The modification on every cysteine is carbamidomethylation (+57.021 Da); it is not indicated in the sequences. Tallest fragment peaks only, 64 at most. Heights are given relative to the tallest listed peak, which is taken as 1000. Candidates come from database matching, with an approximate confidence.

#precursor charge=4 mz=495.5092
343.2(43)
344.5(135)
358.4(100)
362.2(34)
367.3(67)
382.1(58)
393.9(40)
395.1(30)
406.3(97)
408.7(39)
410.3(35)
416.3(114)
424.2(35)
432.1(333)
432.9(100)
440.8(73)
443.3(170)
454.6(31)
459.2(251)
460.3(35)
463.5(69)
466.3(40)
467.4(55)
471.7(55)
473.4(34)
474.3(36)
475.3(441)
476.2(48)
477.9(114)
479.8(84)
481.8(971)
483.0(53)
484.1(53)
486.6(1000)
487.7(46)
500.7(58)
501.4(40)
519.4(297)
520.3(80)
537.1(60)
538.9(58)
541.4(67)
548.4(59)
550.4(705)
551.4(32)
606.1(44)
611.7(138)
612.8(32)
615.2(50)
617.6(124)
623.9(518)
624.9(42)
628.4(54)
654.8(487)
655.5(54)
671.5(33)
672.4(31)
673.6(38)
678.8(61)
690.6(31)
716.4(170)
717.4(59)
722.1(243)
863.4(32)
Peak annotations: 548.4: y_5, 550.4: y_10++, 623.9: y_11++, 416.3: y_11+++, 722.1: y_13++, 424.2: b_4, 406.3: b_4-H2O, 443.3: y_4-H2O or y_8++, 519.4: y_14+++ or b_5-H2O, 611.7: b_17+++ or y_17-H2O+++, 716.4: b_13++ or b_7-NH3
Top hit: QGTHLPVM(ox)VDVTHSTGRK
How sure: 99%
Mods: oxidation on M8
Calculated mass: 1978.0054 Da
Intensity explained: 30%
Backbone bonds with an ion: 5 of 17
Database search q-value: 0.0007
Order taken from the database: Q1-H4, P6-V7, V9-H13, S14-K18

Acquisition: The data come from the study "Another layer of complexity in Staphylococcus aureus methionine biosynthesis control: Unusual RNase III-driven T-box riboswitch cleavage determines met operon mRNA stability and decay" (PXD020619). The sample originates from Staphylococcus aureus subsp. aureus str. Newman. The sample: strain: Newman; material: cells; medium: chemically defined medium without methionine; treatment: methionine addition after methionine deprivation; dose: 10 mM methionine; time: 60 min after methionine addition; method: Orbitrap Elite, label-free. The digesting enzyme was trypsin. The spectra were recorded with CID fragmentation. Low-resolution MS/MS; allow 0.5 m/z on fragment masses.